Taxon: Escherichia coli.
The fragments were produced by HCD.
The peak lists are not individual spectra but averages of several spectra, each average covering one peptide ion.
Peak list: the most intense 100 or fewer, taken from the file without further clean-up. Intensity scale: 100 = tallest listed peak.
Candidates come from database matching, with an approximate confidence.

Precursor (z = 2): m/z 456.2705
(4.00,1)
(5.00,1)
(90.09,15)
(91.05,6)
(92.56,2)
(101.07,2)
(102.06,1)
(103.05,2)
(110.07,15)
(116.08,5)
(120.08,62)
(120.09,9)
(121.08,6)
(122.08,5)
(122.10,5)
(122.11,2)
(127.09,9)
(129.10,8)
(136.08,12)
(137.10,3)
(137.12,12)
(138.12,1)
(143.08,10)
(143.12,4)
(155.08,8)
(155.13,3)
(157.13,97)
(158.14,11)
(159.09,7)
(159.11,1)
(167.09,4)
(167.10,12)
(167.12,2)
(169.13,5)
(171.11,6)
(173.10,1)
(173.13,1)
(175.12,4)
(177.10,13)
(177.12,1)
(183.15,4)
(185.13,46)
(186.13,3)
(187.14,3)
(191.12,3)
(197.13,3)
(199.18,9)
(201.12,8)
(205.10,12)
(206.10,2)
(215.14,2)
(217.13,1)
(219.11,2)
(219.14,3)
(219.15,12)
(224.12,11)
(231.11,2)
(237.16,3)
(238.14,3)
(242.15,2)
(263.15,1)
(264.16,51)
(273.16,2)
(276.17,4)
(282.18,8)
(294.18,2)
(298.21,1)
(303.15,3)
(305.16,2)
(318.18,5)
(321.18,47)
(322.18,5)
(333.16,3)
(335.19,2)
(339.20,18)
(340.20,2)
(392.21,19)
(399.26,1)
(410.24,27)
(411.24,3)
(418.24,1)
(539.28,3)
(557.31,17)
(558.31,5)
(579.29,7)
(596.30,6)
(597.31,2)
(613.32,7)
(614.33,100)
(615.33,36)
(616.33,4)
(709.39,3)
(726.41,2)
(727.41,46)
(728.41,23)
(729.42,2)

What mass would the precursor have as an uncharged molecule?
That works out to 910.526 Da: (m/z − 1.00728) × 2.

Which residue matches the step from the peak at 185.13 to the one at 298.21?
The separation is 113.08, consistent with leucine or isoleucine (L/I) at residue mass 113.08.

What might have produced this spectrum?
ALIGFAGPR(+10.01) (0.99)

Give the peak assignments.
282.18,y2
339.20,y3
410.24,y4
557.31,y5
614.33,y6
185.13,b2
298.21,b3
727.41,b8
167.12,b2-H2O
157.13,a2
127.09,int. GP-CO
143.12,int. IG-CO
155.08,int. GP
171.11,int. IG
177.10,int. GF-CO
191.12,int. FA-CO
205.10,int. GF
219.11,int. FA
318.18,int. IGF
333.16,int. GFAG
120.08,Imm-F
121.08,Imm-F M+1
158.14,a2 M+1
186.13,b2 M+1
206.10,int. GF M+1
340.20,y3 M+1
411.24,y4 M+1
558.31,y5 M+1
615.33,y6 M+1
616.33,y6 M+2
728.41,b8 M+1
729.42,b8 M+2

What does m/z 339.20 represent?
The annotation at m/z 339.20 is y3, which stands for the last 3 residues (GPR), charge 1+.